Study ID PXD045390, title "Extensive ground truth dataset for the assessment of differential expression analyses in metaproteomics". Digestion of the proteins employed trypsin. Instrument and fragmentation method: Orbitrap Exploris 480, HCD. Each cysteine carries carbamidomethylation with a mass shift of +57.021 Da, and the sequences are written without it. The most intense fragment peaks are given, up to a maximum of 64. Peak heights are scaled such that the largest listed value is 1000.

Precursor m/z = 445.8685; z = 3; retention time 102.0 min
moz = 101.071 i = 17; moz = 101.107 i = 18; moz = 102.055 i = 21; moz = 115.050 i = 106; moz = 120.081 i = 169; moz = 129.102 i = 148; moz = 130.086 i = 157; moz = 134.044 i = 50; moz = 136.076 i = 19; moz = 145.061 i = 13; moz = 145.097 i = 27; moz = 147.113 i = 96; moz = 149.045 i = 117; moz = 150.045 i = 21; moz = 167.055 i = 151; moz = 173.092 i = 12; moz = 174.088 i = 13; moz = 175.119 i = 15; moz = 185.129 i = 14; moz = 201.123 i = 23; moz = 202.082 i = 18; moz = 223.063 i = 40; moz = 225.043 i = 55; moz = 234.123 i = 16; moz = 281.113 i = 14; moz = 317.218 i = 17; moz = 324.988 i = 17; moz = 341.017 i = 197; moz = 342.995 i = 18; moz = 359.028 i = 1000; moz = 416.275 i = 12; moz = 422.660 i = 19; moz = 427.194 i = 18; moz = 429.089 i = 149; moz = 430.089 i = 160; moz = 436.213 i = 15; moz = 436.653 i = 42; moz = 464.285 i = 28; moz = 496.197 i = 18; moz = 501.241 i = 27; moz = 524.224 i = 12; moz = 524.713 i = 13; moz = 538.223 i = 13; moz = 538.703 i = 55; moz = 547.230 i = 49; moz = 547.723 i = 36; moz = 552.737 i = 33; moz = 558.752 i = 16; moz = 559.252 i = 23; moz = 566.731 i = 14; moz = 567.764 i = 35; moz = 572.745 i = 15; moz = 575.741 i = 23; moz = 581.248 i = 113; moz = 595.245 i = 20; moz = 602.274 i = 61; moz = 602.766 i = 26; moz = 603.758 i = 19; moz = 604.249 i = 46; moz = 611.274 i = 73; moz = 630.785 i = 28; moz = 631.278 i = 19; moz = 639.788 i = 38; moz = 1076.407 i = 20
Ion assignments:
| m/z | ion |
|---|---|
| 101.11 | immonium K |
| 115.05 | b2 |
| 120.08 | immonium F |
| 129.10 | y1-H2O |
| 130.09 | y1-NH3 |
| 147.11 | y1 |
| 174.09 | a3 |
| 202.08 | b3 |
| 317.22 | y3 |
| 464.29 | y4 |
| 501.24 | y9-H2O 2+ |
| 558.75 | y10-H2O 2+ |
| 559.25 | y10-NH3 2+ |
| 567.76 | y10 2+ |
| 602.27 | y11-H2O 2+ |
| 602.77 | y11-NH3 2+ |
| 611.27 | y11 2+ |
| 630.79 | y12-H2O 2+ |
| 631.28 | y5 |
| 639.79 | y12 2+ |
| 1076.41 | b11 |
Interpretation: GGSDLAFGEFGLK plus a calcium ion in place of two protons (+37.947 Da), site not determined
Estimated probability: 0.90